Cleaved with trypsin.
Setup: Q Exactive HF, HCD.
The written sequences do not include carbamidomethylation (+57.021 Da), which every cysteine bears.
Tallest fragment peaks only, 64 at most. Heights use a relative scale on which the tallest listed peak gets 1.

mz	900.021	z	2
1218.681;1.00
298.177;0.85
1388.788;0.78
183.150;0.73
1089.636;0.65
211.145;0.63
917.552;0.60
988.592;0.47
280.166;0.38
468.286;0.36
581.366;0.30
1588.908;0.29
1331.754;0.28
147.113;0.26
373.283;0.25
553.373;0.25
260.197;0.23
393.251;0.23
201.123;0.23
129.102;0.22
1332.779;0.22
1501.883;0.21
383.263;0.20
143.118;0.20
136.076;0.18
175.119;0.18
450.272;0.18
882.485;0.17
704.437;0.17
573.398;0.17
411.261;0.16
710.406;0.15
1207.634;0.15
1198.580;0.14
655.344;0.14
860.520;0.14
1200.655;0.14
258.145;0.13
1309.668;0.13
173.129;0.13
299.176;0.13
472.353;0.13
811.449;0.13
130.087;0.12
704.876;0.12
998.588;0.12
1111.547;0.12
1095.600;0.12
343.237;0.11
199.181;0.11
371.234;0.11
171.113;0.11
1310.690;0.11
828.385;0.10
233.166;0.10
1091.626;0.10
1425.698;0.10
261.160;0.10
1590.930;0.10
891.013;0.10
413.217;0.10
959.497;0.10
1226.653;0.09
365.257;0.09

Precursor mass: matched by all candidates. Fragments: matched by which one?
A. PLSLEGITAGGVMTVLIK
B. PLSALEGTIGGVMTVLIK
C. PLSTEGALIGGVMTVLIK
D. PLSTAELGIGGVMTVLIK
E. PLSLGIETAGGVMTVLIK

Which one? E, PLSLGIETAGGVMTVLIK. Matched b and y ion counts: 21 for A, 15 for B, 15 for C, 15 for D and 25 for E.

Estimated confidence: 99%
Annotated peaks: 129.102 y(1)-H2O, 130.087 y(1)-NH3, 143.118 internal-LG-CO, 147.113 y(1), 171.113 internal-LG, 173.129 internal-LS-CO, 183.150 a(2), 201.123 internal-LS, 211.145 b(2), 258.145 internal-SLG, 260.197 y(2), 280.166 b(3)-H2O, 298.177 b(3), 373.283 y(3), 393.251 b(4)-H2O, 411.261 b(4), 450.272 b(5)-H2O, 468.286 b(5), 472.353 y(4), 553.373 a(6), 573.398 y(5), 581.366 b(6), 704.437 y(6), 710.406 b(7), 811.449 b(8), 860.520 y(8), 882.485 b(9), 891.013 prec-H2O++, 917.552 y(9), 988.592 y(10), 1089.636 y(11), 1095.600 b(12), 1200.655 y(12)-H2O, 1218.681 y(12), 1226.653 b(13), 1309.668 b(14)-H2O, 1331.754 y(13), 1388.788 y(14), 1501.883 y(15), 1588.908 y(16)